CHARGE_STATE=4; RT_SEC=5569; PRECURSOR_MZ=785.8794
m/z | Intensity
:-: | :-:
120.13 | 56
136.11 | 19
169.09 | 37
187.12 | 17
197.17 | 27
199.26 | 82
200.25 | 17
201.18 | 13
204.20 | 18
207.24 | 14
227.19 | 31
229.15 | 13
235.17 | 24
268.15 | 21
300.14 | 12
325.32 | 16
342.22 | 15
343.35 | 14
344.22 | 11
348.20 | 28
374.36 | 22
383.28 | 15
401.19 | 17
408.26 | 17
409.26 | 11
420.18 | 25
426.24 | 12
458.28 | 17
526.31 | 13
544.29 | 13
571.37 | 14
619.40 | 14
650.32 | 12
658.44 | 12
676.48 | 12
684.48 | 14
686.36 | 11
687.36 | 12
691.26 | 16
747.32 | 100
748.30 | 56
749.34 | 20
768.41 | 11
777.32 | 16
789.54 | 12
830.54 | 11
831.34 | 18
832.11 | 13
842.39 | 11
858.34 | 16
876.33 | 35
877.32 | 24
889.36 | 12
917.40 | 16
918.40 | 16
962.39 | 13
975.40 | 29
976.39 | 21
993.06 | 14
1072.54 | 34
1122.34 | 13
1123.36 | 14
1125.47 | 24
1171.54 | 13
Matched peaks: y2 at 204.20, y4 at 420.18, y6 at 650.32, y7 at 747.32, y7++ at 374.36, y8 at 876.33, y9 at 975.40, y10 at 1122.34, y16++ at 831.34, b2 at 227.19, b3 at 342.22, b8 at 917.40, b14++ at 789.54, y2-NH3 at 187.12, y8-H2O at 858.34, b5-H2O at 544.29, a2 at 199.26, immonium F at 120.13, immonium Y at 136.11, y7 13C at 748.30, y8 13C at 877.32, y9 13C at 976.39
Suggested sequence: LIDYGFHAPTMSFPVAGTLM(+15.99)VEPTESEGK
Estimated confidence: probable
Not ruled out: LIDYGFHAPTM(+15.99)SFPVAGTLMVEPTESEGK, unlikely
Modifications: oxidation on M20; Chemical formula: C141H214N32O45S2; Calculated monoisotopic mass: 3139.4882 Da; Mass error: +0.1 ppm; Matched intensity: 49%; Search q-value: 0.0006; Observed mass: 3139.488 Da; Order not shown by the fragments: Y4-A8, P9-F13, V15-L19, T24-E25, S26-E27, G28-K29

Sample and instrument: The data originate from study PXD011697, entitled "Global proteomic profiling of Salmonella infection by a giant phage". The biological material was derived from Salmonella phage SPN3US. Conditions of this sample: material: cells; medium: M9CA medium with glucose. Peptides were produced with trypsin as the protease. These spectra were measured on Orbitrap Fusion Lumos. Low-resolution MS/MS; allow 0.5 m/z on fragment masses.